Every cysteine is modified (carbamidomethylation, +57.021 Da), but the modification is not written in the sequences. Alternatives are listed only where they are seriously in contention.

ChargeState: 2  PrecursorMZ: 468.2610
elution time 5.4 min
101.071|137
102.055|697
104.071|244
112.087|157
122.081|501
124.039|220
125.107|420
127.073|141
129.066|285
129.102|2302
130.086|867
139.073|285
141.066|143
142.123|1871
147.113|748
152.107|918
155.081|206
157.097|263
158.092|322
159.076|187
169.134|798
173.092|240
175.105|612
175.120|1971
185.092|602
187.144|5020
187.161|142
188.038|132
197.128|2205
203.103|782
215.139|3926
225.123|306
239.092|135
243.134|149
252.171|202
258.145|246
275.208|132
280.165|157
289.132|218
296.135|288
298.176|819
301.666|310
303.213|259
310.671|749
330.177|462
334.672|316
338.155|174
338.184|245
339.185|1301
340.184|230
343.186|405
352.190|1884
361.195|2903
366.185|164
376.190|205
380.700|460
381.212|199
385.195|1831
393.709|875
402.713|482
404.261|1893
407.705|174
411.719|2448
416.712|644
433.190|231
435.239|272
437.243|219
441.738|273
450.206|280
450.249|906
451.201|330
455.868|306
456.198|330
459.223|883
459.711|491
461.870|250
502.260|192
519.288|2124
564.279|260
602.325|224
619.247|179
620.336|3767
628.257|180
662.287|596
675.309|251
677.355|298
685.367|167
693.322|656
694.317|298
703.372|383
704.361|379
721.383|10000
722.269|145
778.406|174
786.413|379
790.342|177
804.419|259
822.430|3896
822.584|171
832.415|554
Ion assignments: {"Imm-R-NH3": 112.087, "y1-NH3": 158.092, "y1": 175.120, "int TT-H2O": 185.092, "a2": 187.144, "b2-H2O": 197.128, "int TT": 203.103, "b2": 215.139, "b3-H2O": 298.176, "y5-H2O++": 301.666, "y2": 303.213, "y5++": 310.671, "y6-H2O++": 352.190, "y6++": 361.195, "y7-H2O++": 402.713, "y3": 404.261, "y7++": 411.719, "y4-NH3": 502.260, "y4": 519.288, "y5-H2O": 602.325, "y5": 620.336, "y6-H2O": 703.372, "y6-NH3": 704.361, "y6": 721.383, "y7-H2O": 804.419, "y7": 822.430}
First choice: LTTTDTKR, probability 99%
Mods: none | Chemical formula: C38H70N12O15 | Error: -1.0 ppm | Matched intensity: 61% | Observed mass: 934.507 Da | Residues the ladder does not order: none

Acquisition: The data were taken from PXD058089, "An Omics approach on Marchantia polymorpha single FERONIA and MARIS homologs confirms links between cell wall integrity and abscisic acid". organism=Marchantia polymorpha. Sample conditions: run type: fraction series; material: thallus with rhizoids; pooled conditions: Tak-1, Tak-2, Mpfer-1, Mpmri-1; extract: strong cation exchange fractionation; fraction: SCX fraction 6. Digestion: trypsin. The measurements used Q Exactive Plus as the mass spectrometer and HCD for fragmentation.